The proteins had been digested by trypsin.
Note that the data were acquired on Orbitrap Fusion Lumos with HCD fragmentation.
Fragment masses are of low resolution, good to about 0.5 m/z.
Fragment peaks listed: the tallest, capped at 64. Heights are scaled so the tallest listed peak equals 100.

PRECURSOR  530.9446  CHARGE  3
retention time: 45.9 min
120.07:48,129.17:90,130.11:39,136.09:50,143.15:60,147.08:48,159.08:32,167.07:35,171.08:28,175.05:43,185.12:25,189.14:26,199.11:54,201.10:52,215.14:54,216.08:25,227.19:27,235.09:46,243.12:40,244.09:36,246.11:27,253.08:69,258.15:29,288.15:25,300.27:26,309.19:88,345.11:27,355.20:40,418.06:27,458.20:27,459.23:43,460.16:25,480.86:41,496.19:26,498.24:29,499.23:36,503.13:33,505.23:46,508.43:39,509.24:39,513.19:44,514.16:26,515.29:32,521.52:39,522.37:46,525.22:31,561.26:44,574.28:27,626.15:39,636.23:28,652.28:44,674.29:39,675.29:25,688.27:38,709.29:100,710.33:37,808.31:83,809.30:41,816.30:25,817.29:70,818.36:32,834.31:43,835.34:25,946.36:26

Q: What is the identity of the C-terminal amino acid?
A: Lysine [K].

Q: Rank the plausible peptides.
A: KRDDLEC(+57.02)LSEVVK (0.99)

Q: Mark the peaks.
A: 143.15 is b(2)++; 147.08 is y(1); 561.26 is y(5); 459.23 is b(7)++; 834.31 is y(7); 674.29 is y(6); 515.29 is b(4); 525.22 is precursor-H2O+++; 498.24 is b(4)-NH3; 258.15 is b(4)++; 418.06 is y(7)++; 345.11 is y(3); 246.11 is y(2); 946.36 is y(8)-NH3; 835.34 is y(7) isotope

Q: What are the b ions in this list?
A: b2, b4 and b7.

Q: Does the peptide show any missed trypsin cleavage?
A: Uncut after K1 and R2; total 2.